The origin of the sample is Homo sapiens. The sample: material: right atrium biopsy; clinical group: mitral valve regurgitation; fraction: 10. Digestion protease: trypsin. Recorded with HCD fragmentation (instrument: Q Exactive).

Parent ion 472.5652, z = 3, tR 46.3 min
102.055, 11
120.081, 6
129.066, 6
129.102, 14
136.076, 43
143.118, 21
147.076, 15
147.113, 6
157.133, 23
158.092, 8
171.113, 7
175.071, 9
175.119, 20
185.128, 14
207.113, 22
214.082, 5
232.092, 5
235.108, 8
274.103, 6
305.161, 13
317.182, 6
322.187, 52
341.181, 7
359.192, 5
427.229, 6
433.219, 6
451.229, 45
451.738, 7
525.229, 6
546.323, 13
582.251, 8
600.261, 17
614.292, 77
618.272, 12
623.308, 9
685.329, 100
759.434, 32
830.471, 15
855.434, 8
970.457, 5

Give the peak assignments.
102.055: immonium E, 120.081: immonium F, 136.076: immonium Y, 143.118: internal GL-28, 147.076: a2, 157.133: internal IA-28, 158.092: y1-17, 171.113: internal GL, 175.071: b2, 175.119: y1, 185.128: internal IA, 207.113: internal AY-28, 214.082: b3-18, 232.092: b3, 235.108: internal AY, 274.103: internal TDG, 305.161: y2-17, 322.187: y2, 359.192: internal SGLT, 433.219: y3-18, 451.229: y3, 600.261: b7-18, 614.292: y4, 618.272: b7, 685.329: y5, 855.434: y7, 970.457: y8

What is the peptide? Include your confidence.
{"SSGLTDGIAYEFR": "almost certain, 99%"}

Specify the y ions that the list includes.
y1, y2, y3, y4, y5, y7 and y8.

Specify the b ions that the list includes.
b2, b3 and b7.